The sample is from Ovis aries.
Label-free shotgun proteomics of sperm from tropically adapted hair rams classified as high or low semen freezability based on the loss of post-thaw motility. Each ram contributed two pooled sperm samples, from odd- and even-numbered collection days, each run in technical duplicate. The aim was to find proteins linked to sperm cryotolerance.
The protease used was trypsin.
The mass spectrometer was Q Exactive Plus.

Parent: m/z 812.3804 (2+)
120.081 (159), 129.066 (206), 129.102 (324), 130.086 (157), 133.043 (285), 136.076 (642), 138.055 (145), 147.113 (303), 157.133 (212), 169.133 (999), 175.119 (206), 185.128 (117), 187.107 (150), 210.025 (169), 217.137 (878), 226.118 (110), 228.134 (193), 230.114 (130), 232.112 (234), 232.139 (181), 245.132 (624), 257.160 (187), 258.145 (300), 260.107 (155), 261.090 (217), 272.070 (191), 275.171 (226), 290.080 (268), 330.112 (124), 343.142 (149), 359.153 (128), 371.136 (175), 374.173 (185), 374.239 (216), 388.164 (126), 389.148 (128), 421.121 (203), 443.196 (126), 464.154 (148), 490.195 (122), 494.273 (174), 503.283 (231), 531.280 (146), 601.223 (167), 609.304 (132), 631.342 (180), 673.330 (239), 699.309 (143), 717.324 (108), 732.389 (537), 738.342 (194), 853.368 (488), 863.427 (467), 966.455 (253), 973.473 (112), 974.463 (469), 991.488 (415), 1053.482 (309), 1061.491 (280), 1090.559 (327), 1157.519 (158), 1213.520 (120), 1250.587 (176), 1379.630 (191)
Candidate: LMEC(+57.02)VQMTQEVQK (99%)
Modified residues: carbamidomethylation on C4
Molecular formula: C66H114N18O23S3
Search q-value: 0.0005
Precursor neutral mass: 1622.746 Da
Residues the ladder does not order: L1-M2
Annotated peaks: 217.137 -> a2, 245.132 -> b2, 732.389 -> y6, 974.463 -> y8-NH3, 863.427 -> y7, 991.488 -> y8, 1090.559 -> y9, 129.102 -> y1-H2O, 147.113 -> y1, 258.145 -> y2-NH3, 133.043 -> C(cam) immonium, 503.283 -> y4, 275.171 -> y2, 374.239 -> y3, 421.121 -> internal MEC(+57.02), 1379.630 -> y11, 257.160 -> y2-H2O, 374.173 -> b3, 631.342 -> y5, 1250.587 -> y10, 371.136 -> internal EC(+57.02)V-H2O, 130.086 -> y1-NH3, 359.153 -> internal TQE, 389.148 -> internal EC(+57.02)V, 388.164 -> internal C(+57.02)VQ, 490.195 -> internal MTQE, 973.473 -> y8-H2O